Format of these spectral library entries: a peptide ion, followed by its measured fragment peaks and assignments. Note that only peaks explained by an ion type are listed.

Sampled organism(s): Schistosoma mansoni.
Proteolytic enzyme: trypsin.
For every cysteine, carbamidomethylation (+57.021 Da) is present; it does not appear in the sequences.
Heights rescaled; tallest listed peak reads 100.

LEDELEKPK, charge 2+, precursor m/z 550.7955
    (84.045,20%) immonium E-H2O
    (84.081,51%) immonium K-NH3
    (86.097,100%) immonium L/I
    (88.040,5%) immonium D
    (102.055,17%) immonium E
    (129.102,69%) y1-H2O
    (130.086,18%) y1-NH3
    (147.113,28%) y1
    (215.139,22%) a2
    (226.154,5%) y2-H2O
    (243.132,10%) b2
    (244.164,15%) y2
    (358.162,8%) b3
    (372.262,4%) y3
    (374.118,3%) EDE internal
    (487.206,4%) b4
    (858.457,6%) y7
Assignment confidence: near certain

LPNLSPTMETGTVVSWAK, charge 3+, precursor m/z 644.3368
    (147.113,20%) y1
    (159.077,5%) TG internal
    (159.092,30%) immonium W
    (167.081,9%) SP-H2O internal
    (181.097,7%) PT-H2O internal
    (183.149,10%) a2
    (185.092,6%) SP internal
    (199.108,5%) PT internal
    (200.140,9%) y2-H2O
    (201.123,11%) y2-NH3
    (211.144,10%) b2
    (212.103,23%) PN internal
    (218.150,23%) y2
    (228.134,9%) NL internal
    (261.091,9%) ME internal
    (274.119,8%) SW internal
    (325.187,30%) b3
    (404.230,26%) y3
    (410.278,10%) a4
    (412.219,23%) PNLS internal
    (438.272,17%) b4
    (459.190,9%) PTME internal
    (491.261,70%) y4
    (507.295,17%) b5-H2O
    (525.304,34%) b5
    (590.330,100%) y5
    (689.399,37%) y6
    (705.394,33%) b7-H2O
    (723.405,47%) b7
    (790.447,24%) y7
    (829.457,18%) y8-H2O
    (847.469,59%) y8
    (854.443,12%) b8
    (930.505,28%) y9-H2O
    (948.514,27%) y9
    (983.490,17%) b9
    (1059.548,19%) y10-H2O
    (1077.558,5%) y10
    (1190.588,6%) y11-H2O
    (1224.587,7%) b12-H2O
Assignment confidence: near certain